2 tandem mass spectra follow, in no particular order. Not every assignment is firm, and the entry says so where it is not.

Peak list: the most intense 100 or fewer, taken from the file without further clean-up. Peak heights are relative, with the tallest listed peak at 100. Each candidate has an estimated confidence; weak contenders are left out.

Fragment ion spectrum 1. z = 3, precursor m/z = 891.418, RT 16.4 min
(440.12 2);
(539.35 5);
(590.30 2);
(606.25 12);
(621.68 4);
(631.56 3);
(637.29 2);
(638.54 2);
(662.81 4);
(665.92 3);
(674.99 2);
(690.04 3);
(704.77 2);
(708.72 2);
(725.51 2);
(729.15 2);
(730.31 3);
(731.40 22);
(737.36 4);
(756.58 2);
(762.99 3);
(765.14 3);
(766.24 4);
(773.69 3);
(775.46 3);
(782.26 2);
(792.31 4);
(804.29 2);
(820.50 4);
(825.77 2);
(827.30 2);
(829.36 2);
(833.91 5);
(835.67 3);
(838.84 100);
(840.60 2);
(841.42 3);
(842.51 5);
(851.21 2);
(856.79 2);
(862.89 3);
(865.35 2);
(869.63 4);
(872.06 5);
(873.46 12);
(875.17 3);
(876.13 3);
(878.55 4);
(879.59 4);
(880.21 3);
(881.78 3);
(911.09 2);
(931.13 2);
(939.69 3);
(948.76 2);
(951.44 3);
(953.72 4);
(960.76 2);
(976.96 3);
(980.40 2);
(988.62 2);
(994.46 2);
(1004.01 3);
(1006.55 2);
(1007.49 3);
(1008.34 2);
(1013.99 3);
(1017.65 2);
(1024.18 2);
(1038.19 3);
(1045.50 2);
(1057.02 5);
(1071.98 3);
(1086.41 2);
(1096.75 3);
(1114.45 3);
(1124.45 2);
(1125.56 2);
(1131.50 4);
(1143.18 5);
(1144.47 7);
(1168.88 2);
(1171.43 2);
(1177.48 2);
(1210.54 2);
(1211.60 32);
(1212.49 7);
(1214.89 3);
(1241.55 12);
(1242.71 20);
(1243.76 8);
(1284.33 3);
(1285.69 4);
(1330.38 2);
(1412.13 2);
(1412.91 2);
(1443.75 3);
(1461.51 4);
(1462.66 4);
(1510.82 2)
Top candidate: C(cam)E(me)LSSSVQTDINLPYLTM(ox)DSSGPK
How sure: outside chance
Lower-ranked matches: C(cam)ELSSSVQTD(me)INLPYLTM(ox)DSSGPK (outside chance)
Observed mass: 2671.232 Da
Marked peaks (best match): 1211.60 -> y11, 731.40 -> b13^2, 606.25 -> y11^2, 1212.49 -> y11 13C, 737.36 -> y7, 951.44 -> y9, 1114.45 -> y10, 1006.55 -> b9, 590.30 -> y6

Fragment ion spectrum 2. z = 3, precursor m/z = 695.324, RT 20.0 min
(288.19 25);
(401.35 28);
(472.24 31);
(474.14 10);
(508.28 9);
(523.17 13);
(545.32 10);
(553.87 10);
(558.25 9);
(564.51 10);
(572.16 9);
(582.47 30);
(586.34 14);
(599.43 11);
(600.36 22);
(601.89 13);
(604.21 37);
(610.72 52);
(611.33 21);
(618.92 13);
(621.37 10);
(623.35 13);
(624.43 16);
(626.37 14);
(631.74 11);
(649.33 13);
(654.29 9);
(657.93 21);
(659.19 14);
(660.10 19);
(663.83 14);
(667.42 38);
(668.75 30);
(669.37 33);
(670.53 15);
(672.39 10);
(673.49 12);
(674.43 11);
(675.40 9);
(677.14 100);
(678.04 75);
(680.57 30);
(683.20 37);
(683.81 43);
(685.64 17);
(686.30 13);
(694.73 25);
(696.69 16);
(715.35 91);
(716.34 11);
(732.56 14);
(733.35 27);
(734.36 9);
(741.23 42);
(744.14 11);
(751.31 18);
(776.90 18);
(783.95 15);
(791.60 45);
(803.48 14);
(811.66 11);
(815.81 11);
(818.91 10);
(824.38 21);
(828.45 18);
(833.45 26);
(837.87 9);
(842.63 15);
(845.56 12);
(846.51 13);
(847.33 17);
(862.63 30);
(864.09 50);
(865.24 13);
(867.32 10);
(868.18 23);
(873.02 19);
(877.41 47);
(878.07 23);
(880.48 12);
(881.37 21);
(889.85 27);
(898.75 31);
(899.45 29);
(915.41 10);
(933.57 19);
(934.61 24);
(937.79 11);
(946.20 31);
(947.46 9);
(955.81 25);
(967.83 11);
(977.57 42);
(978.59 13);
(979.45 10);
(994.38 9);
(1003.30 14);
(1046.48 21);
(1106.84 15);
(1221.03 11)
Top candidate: (fo)-STNGDTFLGGEDFDQALLR
How sure: favoured
Lower-ranked matches: nothing close
Observed mass: 2082.950 Da
Marked peaks: 715.35 -> y6, 610.72 -> y11^2, 877.41 -> y16^2, 791.60 -> y14^2, 741.23 -> y13^2, 977.57 -> y8, 667.42 -> y12^2, 604.21 -> b6, 472.24 -> y4, 898.75 -> b17^2, 582.47 -> y10^2, 862.63 -> y7, 401.35 -> y3, 288.19 -> y2, 934.61 -> y17^2, 600.36 -> y5, 751.31 -> b7, 842.63 -> b16^2, 978.59 -> y8 13C, 716.34 -> y6 13C, 553.87 -> y9^2

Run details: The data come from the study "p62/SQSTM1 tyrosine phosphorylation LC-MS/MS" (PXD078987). Sampled organism(s): Homo sapiens. The study identifies tyrosine phosphorylation sites on p62/SQSTM1 introduced by the kinase Lck. Flag-p62 was co-expressed in HEK293T cells with either wild-type Lck or a kinase-dead Lck mutant (K273R), immunoprecipitated, and gel bands were analysed by LC-MS/MS. Sample conditions: strain: HEK293T; material: cells; genotype: Flag-p62 with kinase-dead Lck K273R overexpression; treatment: pervanadate; time: 24 h transfection, 20 min pervanadate; extract: anti-Flag immunoprecipitate, in-gel tryptic digest. Protein digestion was performed with trypsin. Mass spectrometer: LTQ Orbitrap Elite. Fragmentation method: CID. The fragment scans are low resolution (about ±0.5 m/z).